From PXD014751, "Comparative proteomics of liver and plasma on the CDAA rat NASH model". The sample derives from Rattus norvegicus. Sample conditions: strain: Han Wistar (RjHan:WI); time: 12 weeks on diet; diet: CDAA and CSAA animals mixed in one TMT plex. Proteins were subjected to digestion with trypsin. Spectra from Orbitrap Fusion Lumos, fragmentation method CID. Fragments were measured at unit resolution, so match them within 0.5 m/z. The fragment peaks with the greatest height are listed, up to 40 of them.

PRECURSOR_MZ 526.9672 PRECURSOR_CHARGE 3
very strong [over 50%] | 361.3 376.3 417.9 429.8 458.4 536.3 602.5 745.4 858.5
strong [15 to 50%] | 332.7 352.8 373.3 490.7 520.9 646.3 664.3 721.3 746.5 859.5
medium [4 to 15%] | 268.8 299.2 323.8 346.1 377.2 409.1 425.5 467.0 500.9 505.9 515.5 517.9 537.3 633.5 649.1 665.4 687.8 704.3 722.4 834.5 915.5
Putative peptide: (+229.16)-TSEVVIGQC(+57.02)K(+229.16)
Confidence: 99%
Alternatives: none
Mods: a TMT 6/10/11-plex tag on the N-terminus, carbamidomethylation on C9 and a TMT 6/10/11-plex tag on K10 | Chemical formula: C62[13C]8H121N15[15N]2O21S | Theoretical neutral mass: 1577.8853 Da | Mass error: -3.5 ppm | Matched intensity: 86% | Bonds covered: 6 of 9 | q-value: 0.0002 | Source protein: Histidine-rich glycoprotein (Hrg, Q99PS8) | Species: Rattus norvegicus | Observed mass: 1577.880 Da
Assigned peaks:
y2++: 268.8
b4++ or y3-H2O++: 323.8
y3++: 332.7
y4++: 361.3
b5++: 373.3
y1: 376.3
y1 isotope: 377.2
y5++: 417.9
b6++: 429.8
b7++: 458.4
parent-H2O+++: 520.9
y2: 536.3
y2 isotope: 537.3
b9++: 602.5
b4: 646.3
y3: 664.3
y3 isotope: 665.4
y4-NH3: 704.3
y4: 721.3
y4 isotope: 722.4
b5: 745.4
b5 isotope: 746.5
y5: 834.5
b6: 858.5
b6 isotope: 859.5
b7: 915.5